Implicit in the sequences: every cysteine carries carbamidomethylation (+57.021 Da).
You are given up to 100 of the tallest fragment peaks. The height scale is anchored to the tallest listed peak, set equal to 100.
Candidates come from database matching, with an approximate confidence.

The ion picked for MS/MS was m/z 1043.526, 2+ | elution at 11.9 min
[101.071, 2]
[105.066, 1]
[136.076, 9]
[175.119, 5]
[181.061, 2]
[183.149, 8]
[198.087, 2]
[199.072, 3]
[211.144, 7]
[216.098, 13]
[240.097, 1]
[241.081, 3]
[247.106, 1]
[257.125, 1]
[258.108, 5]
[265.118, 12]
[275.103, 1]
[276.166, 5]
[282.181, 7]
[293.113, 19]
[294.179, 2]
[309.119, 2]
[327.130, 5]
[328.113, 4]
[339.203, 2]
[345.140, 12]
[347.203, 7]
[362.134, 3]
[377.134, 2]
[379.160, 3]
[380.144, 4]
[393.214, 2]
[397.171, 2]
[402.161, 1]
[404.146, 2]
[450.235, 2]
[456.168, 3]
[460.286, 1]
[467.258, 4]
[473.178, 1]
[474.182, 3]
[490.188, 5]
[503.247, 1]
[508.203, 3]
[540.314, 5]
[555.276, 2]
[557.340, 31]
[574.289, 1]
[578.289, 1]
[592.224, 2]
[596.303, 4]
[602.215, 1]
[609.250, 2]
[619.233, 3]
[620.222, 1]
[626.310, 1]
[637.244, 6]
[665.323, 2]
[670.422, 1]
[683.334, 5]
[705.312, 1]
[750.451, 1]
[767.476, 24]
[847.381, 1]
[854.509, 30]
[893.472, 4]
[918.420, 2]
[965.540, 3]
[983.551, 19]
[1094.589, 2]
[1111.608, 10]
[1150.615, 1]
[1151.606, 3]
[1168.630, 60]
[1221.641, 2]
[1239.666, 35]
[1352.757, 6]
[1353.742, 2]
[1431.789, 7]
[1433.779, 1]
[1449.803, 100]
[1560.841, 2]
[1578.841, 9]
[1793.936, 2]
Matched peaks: 101.07 [imm. Q] | 136.08 [imm. Y] | 175.12 [y1+] | 183.15 [PL-CO internal] | 198.09 [SQ-H2O internal] | 211.14 [PL internal] | 216.10 [SQ internal] | 240.10 [QE-H2O internal] | 257.13 [AGQ internal] | 258.11 [QE internal] | 265.12 [a2+] | 275.10 [b2-H2O+] | 276.17 [y2+] | 282.18 [PLA internal] | 293.11 [b2+] | 327.13 [ESQ-H2O internal] | 339.20 [PLAG internal] | 345.14 [ESQ internal] | 347.20 [y3+] | 362.13 [b3-H2O+] | 380.14 [b3+] | 402.16 [GQES internal] | 460.29 [y4+] | 467.26 [PLAGQ internal] | 474.18 [ESQE internal] | 490.19 [b4-H2O+] | 508.20 [b4+] | 540.31 [y5-NH3+] | 557.34 [y5+] | 596.30 [PLAGQE internal] | 609.25 [a5+] | 619.23 [b5-H2O+] | 620.22 [b5-NH3+] | 637.24 [b5+] | 670.42 [y6+] | 750.45 [y7-NH3+] | 767.48 [y7+] | 847.38 [b7+] | 854.51 [y8+] | 918.42 [b8+] | 965.54 [y9-H2O+] | 983.55 [y9+] | 1094.59 [y10-NH3+] | 1111.61 [y10+] | 1150.62 [y11-H2O+] | 1151.61 [y11-NH3+] | 1168.63 [y11+] | 1239.67 [y12+] | 1352.76 [y13+] | 1431.79 [y14-H2O+] | 1449.80 [y14+] | 1560.84 [y15-H2O+] | 1578.84 [y15+] | 1793.94 [y17+]
Rank 1: YESQEPLAGQESPLPLATR
Estimated probability: 99%
Mods: none | Theoretical neutral mass: 2085.0378 Da | Backbone bonds with an ion: 17 of 18 | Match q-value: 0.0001

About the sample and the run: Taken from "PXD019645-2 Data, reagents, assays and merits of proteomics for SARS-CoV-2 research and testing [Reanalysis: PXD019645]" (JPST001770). Proteins were subjected to digestion with trypsin. MS/MS acquired on Orbitrap Fusion Lumos.